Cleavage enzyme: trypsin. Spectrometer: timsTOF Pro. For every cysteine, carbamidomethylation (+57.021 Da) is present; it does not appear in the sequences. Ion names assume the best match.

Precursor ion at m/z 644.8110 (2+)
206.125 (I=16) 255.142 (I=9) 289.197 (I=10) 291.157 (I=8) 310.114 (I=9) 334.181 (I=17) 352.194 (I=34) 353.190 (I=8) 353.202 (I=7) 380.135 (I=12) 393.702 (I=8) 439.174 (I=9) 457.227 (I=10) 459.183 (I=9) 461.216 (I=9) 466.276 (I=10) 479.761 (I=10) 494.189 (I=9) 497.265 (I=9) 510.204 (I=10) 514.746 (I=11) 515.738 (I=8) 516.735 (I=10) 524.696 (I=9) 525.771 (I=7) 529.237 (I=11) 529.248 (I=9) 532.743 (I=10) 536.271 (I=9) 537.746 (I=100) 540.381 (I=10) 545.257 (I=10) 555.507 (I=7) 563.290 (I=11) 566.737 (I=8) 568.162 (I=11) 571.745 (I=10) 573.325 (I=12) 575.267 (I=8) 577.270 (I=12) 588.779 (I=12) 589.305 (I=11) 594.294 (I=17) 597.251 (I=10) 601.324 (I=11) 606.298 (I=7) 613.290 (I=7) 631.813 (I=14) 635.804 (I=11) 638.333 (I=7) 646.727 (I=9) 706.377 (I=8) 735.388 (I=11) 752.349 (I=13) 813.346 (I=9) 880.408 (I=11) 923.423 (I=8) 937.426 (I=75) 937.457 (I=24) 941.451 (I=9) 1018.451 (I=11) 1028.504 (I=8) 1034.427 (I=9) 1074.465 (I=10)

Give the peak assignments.
752.349 → y(6)
880.408 → y(7)
937.426 → y(8)
537.746 → y(9)^2
352.194 → b(3)
255.142 → y(2)-NH3
529.237 → y(9)-NH3^2
334.181 → b(3)-H2O
635.804 → p-H2O^2

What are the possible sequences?
#1 TLHGQDTYTPR (confidence 99%)

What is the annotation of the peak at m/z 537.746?
The peak at m/z 537.746 is assigned to y(9)^2, which represents the last 9 residues (HGQDTYTPR), charge 2+.

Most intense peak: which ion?
The peak at m/z 537.746 is the ion y(9)^2, which here means the last 9 residues (HGQDTYTPR), charge 2+.

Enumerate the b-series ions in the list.
b3.